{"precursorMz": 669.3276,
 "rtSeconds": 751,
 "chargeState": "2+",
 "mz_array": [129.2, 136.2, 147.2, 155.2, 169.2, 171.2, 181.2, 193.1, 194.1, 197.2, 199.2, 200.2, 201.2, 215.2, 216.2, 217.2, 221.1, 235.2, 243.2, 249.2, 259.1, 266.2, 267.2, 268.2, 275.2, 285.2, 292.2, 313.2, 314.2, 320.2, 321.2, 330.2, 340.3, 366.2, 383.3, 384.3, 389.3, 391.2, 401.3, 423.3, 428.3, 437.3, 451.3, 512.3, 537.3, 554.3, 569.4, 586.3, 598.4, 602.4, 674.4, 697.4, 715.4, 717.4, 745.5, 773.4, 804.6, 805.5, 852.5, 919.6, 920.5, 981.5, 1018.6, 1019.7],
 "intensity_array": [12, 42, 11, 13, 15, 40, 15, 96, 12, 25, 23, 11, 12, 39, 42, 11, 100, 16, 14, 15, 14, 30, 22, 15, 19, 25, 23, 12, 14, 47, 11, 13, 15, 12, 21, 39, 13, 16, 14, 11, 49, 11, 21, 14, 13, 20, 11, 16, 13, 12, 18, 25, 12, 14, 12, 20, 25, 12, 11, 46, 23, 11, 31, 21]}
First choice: GYVVDSYGNHVK, probability 99%
Formula: C60H88N16O19
Theoretical neutral mass: 1336.6412 Da
Share of listed intensity explained: 42%
Bonds covered: 8 of 11
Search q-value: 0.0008
Source protein: Hexamerin 70b (Hex70b, Q6J4Q1)
Position in protein: 340-351
Species: Apis mellifera
Residues the ladder does not order: G1-Y2, G8-N9, H10-V11
Explained peaks: 221.1 [b2]; 193.1 [a2]; 320.2 [b3]; 919.6 [y8]; 136.2 [immonium Y]; 1018.6 [y9]; 804.6 [y7]; 292.2 [a3]; 920.5 [y8 13C]; 1019.7 [y9 13C]; 383.3 [y3]; 554.3 [y5]; 391.2 [a4]; 401.3 [b4-H2O]; 717.4 [y6]; 537.3 [y5-NH3]; 805.5 [y7 13C]; 129.2 [y1-H2O]; 147.2 [y1]

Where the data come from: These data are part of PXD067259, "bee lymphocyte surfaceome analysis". Sample origin: Apis mellifera. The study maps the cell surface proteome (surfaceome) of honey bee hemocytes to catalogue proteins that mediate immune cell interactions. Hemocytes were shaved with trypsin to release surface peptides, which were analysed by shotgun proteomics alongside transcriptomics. Sample conditions: material: hemocytes; extract: cell-surface tryptic shaving peptides. For digestion, trypsin was used. The measurements used Orbitrap Exploris 240 as the mass spectrometer and HCD for fragmentation. The fragment scans are low resolution (about ±0.5 m/z).